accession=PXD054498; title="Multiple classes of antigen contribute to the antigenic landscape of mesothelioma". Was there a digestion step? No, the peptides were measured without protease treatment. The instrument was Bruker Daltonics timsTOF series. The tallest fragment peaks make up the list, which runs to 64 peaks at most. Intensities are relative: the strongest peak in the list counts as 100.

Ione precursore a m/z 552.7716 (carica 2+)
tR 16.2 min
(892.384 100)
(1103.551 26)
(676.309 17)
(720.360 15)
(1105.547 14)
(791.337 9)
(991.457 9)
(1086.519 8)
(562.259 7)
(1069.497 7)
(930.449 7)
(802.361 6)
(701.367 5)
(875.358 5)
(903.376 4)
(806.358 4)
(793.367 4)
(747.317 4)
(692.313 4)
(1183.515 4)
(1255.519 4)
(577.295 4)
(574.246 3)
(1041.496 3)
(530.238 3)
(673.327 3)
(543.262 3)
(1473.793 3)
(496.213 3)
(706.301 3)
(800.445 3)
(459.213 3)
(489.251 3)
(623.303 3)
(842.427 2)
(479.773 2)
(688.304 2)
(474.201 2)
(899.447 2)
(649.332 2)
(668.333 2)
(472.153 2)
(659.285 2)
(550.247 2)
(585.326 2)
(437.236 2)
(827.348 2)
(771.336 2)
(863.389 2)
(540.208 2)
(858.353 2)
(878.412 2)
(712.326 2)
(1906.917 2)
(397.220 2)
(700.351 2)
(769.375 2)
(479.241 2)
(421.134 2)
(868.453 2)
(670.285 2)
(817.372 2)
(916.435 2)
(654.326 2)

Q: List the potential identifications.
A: LVTDNSRNW, 0.99

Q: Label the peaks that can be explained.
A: y7 = 892.38 | y5 = 676.31 | y6 = 791.34 | y8 = 991.46 | y4 = 562.26 | y7-NH3 = 875.36 | b5 = 543.26 | y5-NH3 = 659.29 | b7-NH3 = 769.38

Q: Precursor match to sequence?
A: The deviation from the calculated m/z of 552.7753 is -6.6 ppm.